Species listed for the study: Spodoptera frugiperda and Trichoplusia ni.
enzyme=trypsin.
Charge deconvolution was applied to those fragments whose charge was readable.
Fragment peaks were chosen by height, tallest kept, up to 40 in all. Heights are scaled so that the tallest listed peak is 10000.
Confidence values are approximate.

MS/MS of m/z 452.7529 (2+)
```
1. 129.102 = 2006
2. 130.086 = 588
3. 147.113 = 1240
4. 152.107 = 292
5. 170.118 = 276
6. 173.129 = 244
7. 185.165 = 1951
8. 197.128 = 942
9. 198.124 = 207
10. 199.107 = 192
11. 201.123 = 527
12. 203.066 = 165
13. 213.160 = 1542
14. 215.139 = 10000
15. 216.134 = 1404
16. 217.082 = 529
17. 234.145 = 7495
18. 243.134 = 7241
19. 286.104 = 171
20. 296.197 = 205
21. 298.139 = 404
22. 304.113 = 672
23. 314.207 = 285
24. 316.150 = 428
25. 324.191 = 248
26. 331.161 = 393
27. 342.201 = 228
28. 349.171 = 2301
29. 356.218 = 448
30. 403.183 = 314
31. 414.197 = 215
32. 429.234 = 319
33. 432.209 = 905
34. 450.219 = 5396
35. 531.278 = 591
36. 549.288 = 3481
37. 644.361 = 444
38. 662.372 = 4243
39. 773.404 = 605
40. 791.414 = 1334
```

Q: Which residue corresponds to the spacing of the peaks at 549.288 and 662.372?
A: Delta = 113.084; match: leucine or isoleucine (L/I) (residue mass 113.084).

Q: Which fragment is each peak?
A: [(147.11, "y1+"), (234.15, "y2+"), (349.17, "y3+"), (450.22, "y4+"), (549.29, "y5+"), (662.37, "y6+"), (791.41, "y7+"), (243.13, "b2+"), (356.22, "b3+"), (129.10, "y1-H2O+"), (130.09, "y1-NH3+"), (216.13, "y2-H2O+"), (331.16, "y3-H2O+"), (432.21, "y4-H2O+"), (531.28, "y5-H2O+"), (644.36, "y6-H2O+"), (773.40, "y7-H2O+"), (215.14, "a2+"), (173.13, "internal-VT-CO"), (185.17, "internal-IV-CO"), (201.12, "internal-VT"), (203.07, "internal-DS"), (213.16, "internal-IV"), (217.08, "internal-TD"), (286.10, "internal-TDS-H2O"), (296.20, "internal-IVT-H2O"), (298.14, "internal-VTD-H2O"), (304.11, "internal-TDS"), (314.21, "internal-IVT"), (316.15, "internal-VTD"), (324.19, "internal-EIV-H2O"), (342.20, "internal-EIV"), (403.18, "internal-VTDS"), (429.23, "internal-IVTD")]

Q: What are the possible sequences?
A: LEIVTDSK [confident]